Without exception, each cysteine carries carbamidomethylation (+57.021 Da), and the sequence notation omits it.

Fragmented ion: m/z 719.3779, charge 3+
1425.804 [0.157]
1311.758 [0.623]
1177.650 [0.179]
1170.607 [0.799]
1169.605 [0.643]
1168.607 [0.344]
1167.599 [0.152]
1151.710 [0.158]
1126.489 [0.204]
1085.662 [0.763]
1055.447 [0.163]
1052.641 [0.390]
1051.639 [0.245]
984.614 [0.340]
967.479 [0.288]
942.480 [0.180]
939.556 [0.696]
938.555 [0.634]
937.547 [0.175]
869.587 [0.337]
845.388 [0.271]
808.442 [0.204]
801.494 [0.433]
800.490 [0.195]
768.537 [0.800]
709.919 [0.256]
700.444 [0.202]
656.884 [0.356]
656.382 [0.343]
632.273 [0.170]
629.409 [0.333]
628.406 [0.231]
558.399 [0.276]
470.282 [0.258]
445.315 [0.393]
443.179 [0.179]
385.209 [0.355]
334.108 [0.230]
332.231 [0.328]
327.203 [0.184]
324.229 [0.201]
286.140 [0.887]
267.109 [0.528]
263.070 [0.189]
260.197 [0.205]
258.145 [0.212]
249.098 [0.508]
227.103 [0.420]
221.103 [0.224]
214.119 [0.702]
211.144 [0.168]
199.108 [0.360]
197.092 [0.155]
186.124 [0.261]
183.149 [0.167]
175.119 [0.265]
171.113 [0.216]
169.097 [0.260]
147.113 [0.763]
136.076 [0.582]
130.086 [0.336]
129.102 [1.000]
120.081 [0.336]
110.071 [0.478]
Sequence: VNLM(ox)DAANPETDTPIIIGKK, 0.99
Monoisotopic mass: 2155.1195 Da
Error: -3.5 ppm
Intensity explained: 39%
Bond coverage: 12 of 19
Neutral mass: 2155.112 Da
Labelled peaks:
* 129.10 = y1-H2O
* 768.54 = y7
* 147.11 = y1
* 1085.66 = y10
* 214.12 = b2
* 1311.76 = y12
* 445.32 = y4
* 656.88 = y12^2 iso1
* 656.38 = y12^2
* 984.61 = y9
* 869.59 = y8
* 130.09 = y1-NH3
* 332.23 = y3
* 558.40 = y5
* 845.39 = b8
* 186.12 = a2
* 334.11 = internal-M(ox)DA
* 324.23 = internal-PII
* 327.20 = b3
* 443.18 = internal-PETD
* 1425.80 = y13
* 197.09 = b2-NH3
Further peaks fit a co-eluting peptide: DGIVIHTAPISALK (2+, m/z 717.92): y2 260.20, b3 286.14, b4 385.21, y6 628.41, y8 800.49, y9 937.55

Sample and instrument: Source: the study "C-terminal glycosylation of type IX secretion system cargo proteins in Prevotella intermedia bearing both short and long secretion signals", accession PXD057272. Organism of origin: Prevotella intermedia ATCC 25611 = DSM 20706. Sample details: strain: ATCC 25611; medium: brain-heart infusion and tryptic soy broth with hemin, vitamin K and cysteine; time: 24 h growth. Protease: trypsin. Run on Orbitrap Fusion Lumos.